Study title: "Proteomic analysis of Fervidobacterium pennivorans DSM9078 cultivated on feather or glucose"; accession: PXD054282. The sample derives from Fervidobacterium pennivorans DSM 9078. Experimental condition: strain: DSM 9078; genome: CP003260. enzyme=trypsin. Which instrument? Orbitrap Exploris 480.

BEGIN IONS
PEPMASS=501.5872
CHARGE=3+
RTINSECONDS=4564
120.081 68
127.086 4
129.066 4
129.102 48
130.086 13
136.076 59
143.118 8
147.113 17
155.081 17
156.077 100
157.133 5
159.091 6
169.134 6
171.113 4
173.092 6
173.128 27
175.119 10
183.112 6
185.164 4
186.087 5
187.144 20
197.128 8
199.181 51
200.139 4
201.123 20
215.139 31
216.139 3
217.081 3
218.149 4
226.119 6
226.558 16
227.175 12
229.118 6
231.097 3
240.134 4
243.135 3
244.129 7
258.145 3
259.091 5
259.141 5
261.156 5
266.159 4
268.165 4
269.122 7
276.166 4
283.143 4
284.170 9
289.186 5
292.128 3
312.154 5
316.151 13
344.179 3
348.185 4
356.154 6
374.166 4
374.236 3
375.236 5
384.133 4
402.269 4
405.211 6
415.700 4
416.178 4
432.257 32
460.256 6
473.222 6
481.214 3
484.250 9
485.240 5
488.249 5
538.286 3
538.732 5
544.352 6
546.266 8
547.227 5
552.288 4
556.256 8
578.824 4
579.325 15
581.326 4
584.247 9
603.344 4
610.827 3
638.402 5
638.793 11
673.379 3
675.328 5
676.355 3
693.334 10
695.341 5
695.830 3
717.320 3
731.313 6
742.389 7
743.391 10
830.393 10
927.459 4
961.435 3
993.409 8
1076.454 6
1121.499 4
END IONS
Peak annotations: y1 +H at 156.08; y2 +K at 284.17; y4 +FD at 546.27; y5 +F at 693.33; y6 +H at 830.39; y6++ at 415.70; y7 +M at 961.44; y7++ at 481.21; y8 +D at 1076.45; y8++ at 538.73; y10++ +SL at 638.79; y11++ +L at 695.34; b2 +IL at 227.18; y2-H2O at 266.16; y5-H2O at 675.33; a2 at 199.18; int. SLD at 316.15; int. DMH at 384.13; int. HFFD at 547.23; imm F at 120.08
Top candidate: ILSLDMHFFDKH (confidence 99%)
Elemental formula: C70H103N17O18S | Precursor error: +0.7 ppm | Bonds covered: 9 of 11 | Protein match: ABC-type multidrug transport system, ATPase and permease component (Ferpe_1356, H9UD40) | Position in protein: 123-134 | Species: Fervidobacterium pennivorans | Measured neutral mass: 1501.740 Da | Order taken from the database: S3-L4, F9-D10